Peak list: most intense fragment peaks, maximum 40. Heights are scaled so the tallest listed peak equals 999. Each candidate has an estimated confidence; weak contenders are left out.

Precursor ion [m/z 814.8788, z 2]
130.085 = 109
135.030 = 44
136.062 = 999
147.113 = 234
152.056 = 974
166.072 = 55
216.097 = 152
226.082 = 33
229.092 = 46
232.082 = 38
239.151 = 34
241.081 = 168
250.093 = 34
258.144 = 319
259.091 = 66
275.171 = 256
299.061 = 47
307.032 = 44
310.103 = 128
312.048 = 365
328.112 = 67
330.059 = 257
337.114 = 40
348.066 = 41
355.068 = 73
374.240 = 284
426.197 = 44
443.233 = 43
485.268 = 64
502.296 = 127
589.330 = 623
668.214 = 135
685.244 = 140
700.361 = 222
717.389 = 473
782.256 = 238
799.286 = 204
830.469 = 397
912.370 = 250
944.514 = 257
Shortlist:
  [-17.0265]-QSEENNNLQSQVQK [98%]
Calculated monoisotopic mass: 1627.7438 Da
Error: -0.5 ppm
Backbone bonds with an ion: 9 of 13
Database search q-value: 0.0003
Protein's organism: Homo sapiens
Measured neutral mass: 1627.743 Da
Residues whose order the peaks leave open: Q1-E3, E4-N6
Identified fragments: y1-NH3+ 130.085; y1+ 147.113; int QS 216.097; int NN 229.092; int EE-H2O 241.081; y2-NH3+ 258.144; int EE 259.091; y2+ 275.171; b3-H2O+ 310.103; b3+ 328.112; y3+ 374.240; y4-NH3+ 485.268; y4+ 502.296; y5+ 589.330; b6-NH3+ 668.214; b6+ 685.244; y6-NH3+ 700.361; y6+ 717.389; b7-NH3+ 782.256; b7+ 799.286; y7+ 830.469; b8+ 912.370; y8+ 944.514

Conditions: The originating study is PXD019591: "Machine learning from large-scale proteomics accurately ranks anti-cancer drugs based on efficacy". The sample under study is from Homo sapiens. Sample details: material: cancer cell line. Peptides were produced with trypsin as the protease. The spectra were recorded on Q Exactive Plus.